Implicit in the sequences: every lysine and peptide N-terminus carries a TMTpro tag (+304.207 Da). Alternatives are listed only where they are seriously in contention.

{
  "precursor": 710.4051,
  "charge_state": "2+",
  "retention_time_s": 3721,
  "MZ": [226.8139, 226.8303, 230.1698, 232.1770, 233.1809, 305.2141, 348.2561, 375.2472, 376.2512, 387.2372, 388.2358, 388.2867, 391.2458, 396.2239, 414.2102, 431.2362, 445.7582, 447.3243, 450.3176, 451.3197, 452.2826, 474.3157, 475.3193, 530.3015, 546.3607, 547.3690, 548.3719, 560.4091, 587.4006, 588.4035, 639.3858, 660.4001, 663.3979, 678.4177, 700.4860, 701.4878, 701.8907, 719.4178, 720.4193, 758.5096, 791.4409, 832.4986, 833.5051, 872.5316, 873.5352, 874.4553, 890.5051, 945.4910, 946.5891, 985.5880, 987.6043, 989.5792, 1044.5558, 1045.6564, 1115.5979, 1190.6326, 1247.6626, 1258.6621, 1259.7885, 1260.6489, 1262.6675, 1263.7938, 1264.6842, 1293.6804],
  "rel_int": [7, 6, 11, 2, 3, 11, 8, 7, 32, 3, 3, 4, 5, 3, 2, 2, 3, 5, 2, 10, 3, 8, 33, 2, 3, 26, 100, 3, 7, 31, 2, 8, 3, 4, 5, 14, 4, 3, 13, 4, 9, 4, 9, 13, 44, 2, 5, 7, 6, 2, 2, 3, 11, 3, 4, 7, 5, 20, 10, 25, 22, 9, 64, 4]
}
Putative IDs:
- AVANMVVNAAR (0.99)
Molecular formula: C54[13C]7H107N17[15N]2O17S
Share of listed intensity explained: 21%
Cleavages seen: 7 of 10
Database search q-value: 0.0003
Interpreted peaks:
tag ion	305.2141
a1	348.2561
b1	376.2512
y4-NH3	414.2102
y4	431.2362
a2	447.3243
b2	475.3193
y5	530.3015
b3	546.3607
b4	660.4001
parent-NH3++	701.8907
b5	791.4409
y8	874.4553
b6	890.5051
y9	945.4910
b7	989.5792
y10	1044.5558
Probable second peptide in the scan: AVIIGDPK (2+, m/z 710.95): y1 451.3197, y2 548.3719, b3 588.4035, y3 663.3979, b4 701.4878, y4 720.4193, b5 758.5096, y5 833.5051, b6 873.5352, y6 946.5891, y7 1045.6564

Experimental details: Enzyme used for proteolysis: trypsin. Spectrometer: Orbitrap Fusion Lumos.